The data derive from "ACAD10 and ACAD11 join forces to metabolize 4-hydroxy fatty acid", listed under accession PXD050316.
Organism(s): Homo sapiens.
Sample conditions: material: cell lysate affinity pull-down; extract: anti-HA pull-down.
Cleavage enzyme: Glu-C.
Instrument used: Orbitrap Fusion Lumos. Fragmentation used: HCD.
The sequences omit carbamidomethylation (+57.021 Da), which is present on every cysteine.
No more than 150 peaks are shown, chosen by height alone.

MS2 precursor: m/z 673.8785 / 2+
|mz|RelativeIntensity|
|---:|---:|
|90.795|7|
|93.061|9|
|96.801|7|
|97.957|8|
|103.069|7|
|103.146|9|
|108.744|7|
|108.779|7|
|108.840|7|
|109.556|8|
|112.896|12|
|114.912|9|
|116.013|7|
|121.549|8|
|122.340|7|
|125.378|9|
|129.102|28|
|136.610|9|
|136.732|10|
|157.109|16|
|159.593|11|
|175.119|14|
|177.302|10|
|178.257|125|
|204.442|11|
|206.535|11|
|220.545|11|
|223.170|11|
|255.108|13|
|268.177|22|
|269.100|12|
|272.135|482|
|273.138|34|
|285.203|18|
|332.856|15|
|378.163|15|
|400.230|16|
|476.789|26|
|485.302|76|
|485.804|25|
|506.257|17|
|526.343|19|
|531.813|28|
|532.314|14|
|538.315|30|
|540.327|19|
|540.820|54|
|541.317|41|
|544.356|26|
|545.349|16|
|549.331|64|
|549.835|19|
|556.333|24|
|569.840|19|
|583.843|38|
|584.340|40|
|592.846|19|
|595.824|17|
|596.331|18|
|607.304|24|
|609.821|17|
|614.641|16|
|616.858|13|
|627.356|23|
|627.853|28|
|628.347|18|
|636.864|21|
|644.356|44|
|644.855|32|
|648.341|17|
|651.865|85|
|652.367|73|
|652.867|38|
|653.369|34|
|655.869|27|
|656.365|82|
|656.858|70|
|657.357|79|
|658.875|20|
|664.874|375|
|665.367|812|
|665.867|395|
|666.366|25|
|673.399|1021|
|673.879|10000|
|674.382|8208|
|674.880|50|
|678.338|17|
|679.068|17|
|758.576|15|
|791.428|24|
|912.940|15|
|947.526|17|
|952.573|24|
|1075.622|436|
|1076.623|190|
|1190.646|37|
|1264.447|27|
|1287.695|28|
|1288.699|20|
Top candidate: RDKRLATKQSSG (prob. 99%)
Mods: none; Precursor error: -0.1 ppm; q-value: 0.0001; From protein: Small ribosomal subunit protein eS4, Y isoform 1 (RPS4Y1, P22090); Location: 252-263
Assignments: 255.11 is b2-NH3; 272.14 is b2; 273.14 is b2 13C; 285.20 is internal KR; 378.16 is y4; 400.23 is b3; 476.79 is b8-NH3²⁺; 485.30 is b8²⁺; 485.80 is b8²⁺ 13C; 506.26 is y5; 538.32 is y10²⁺; 540.33 is b9-H2O²⁺; 540.82 is b9-NH3²⁺; 541.32 is b9-NH3²⁺ 13C; 549.33 is b9²⁺; 549.84 is b9²⁺ 13C; 556.33 is b4; 583.84 is b10-H2O²⁺; 584.34 is b10-H2O²⁺ 13C; 592.85 is b10²⁺; 595.82 is y11²⁺; 596.33 is y11²⁺ 13C; 607.30 is y6; 627.36 is b11-H2O²⁺; 627.85 is b11-NH3²⁺; 664.87 is precursor-H2O²⁺; 665.37 is precursor-NH3²⁺; 665.87 is precursor-NH3²⁺ 13C; 666.37 is precursor-NH3²⁺ 13C2; 673.88 is precursor²⁺; 674.38 is precursor²⁺ 13C; 674.88 is precursor²⁺ 13C2; 678.34 is y7; 791.43 is y8; 947.53 is y9; 952.57 is b8-NH3; 1075.62 is y10; 1076.62 is y10 13C; 1190.65 is y11